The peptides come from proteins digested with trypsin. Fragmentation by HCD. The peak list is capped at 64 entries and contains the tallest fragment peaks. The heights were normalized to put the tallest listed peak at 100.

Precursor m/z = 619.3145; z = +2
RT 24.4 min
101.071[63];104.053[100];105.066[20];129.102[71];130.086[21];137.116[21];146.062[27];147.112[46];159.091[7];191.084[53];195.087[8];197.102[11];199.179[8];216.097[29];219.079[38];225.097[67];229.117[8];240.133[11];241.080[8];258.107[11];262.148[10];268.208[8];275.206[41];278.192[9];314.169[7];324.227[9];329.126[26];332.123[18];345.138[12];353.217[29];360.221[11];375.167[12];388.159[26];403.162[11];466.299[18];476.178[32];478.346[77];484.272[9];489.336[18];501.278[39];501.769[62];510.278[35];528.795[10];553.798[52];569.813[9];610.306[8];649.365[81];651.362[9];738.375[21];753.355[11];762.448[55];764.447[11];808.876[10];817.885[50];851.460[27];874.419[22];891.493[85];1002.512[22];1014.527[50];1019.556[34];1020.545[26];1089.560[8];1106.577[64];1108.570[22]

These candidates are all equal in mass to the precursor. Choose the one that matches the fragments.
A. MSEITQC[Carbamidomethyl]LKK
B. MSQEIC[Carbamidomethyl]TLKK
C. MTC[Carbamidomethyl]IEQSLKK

Option B. Matching the b and y ions to the spectrum gives 7 for A, 12 for B and 4 for C.

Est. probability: 0.99
Marked peaks: 147.112 y1, 275.206 y2, 489.336 y4, 649.365 y5, 762.448 y6, 891.493 y7, 1019.556 y8, 510.278 y8²⁺, 1106.577 y9, 553.798 y9²⁺, 219.079 b2, 476.178 b4, 129.102 y1-H2O, 130.086 y1-NH3, 1002.512 y8-NH3, 501.278 y8-H2O²⁺, 501.769 y8-NH3²⁺, 1089.560 y9-NH3, 329.126 b3-H2O, 191.084 a2, 610.306 p-H2O²⁺, 216.097 internal SQ, 258.107 internal QE, 345.138 internal SQE, 375.167 internal IC[Carbamidomethyl]T, 403.162 internal EIC[Carbamidomethyl], 101.071 immonium Q, 104.053 immonium M